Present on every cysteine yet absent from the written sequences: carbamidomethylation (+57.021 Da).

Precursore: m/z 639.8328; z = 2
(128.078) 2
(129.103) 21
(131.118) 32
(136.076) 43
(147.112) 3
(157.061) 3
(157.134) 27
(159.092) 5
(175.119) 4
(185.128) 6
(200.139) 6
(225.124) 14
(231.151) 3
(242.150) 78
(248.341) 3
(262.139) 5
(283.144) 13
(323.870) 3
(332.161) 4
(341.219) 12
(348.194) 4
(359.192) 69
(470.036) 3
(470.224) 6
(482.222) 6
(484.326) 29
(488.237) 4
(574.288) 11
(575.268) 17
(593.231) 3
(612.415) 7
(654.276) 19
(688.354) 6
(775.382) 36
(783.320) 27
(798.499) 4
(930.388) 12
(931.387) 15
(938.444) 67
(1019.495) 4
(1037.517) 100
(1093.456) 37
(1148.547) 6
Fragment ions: 147.112 (y1) | 262.139 (y2) | 359.192 (y3) | 488.237 (y4) | 575.268 (y5) | 688.354 (y6) | 775.382 (y7) | 938.444 (y8) | 1037.517 (y9) | 242.150 (b2) | 341.219 (b3) | 129.103 (y1-H2O) | 470.224 (y4-H2O) | 1019.495 (y9-H2O) | 1148.547 (y10-NH3) | 225.124 (b2-NH3) | 574.288 (b5-NH3) | 136.076 (immonium Y)
Assignment: LQVYSLSEPDK
Confidence: almost certain
Chemical formula: C57H91N13O20; Error: +0.6 ppm; Intensity explained: 64%; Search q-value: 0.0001; Neutral mass: 1277.651 Da

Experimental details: The study's record names Spodoptera frugiperda and Trichoplusia ni. Sample conditions: strain: High Five; material: cells; extract: tryptic peptides, high pH reversed-phase prefractionated; method: MaxQuant Andromeda peak list, HCD FTMS. Protease for the digest: trypsin. Fragments with a clear isotope pattern were recalculated as singly charged ions.